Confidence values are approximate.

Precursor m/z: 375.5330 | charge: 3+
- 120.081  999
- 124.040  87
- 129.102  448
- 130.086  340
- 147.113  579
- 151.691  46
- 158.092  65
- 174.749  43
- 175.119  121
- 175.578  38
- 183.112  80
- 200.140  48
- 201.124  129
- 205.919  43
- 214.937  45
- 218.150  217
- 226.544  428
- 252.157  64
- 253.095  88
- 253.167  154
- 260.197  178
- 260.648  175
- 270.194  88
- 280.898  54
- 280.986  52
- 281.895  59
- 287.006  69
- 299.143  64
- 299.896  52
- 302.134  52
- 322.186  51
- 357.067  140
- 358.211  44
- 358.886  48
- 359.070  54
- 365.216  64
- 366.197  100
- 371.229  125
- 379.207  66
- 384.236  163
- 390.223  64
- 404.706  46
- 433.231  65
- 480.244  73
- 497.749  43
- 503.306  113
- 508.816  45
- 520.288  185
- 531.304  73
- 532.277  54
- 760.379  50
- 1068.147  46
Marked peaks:
y1	147.113
y2	218.150
y3	365.216
y3²⁺	183.112
y4	480.244
b2	270.194
b3	384.236
b4	531.304
b6	760.379
y1-H2O	129.102
y1-NH3	130.086
y2-H2O	200.140
y2-NH3	201.124
y8-NH3²⁺	497.749
b2-NH3	253.167
a4	503.306
imm. F	120.081
Candidate: IRNFNDFAK
Chance of being right: 99%
PTMs: none | Chemical formula: C51H77N15O14 | Monoisotopic mass: 1123.5774 Da | Precursor mass error: -0.2 ppm | Share of listed intensity explained: 55% | Bond coverage: 7 of 8 | From protein: Acid phosphatase (FOMPIDRAFT_1170659, S8DQ23) | Position in protein: 202-210 | Measured neutral mass: 1123.577 Da | Stretches of unproven order: I1-R2

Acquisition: Sampled organism(s): Fomitopsis pinicola. Proteins were cut into peptides with trypsin. Data were collected on Orbitrap Exploris 480.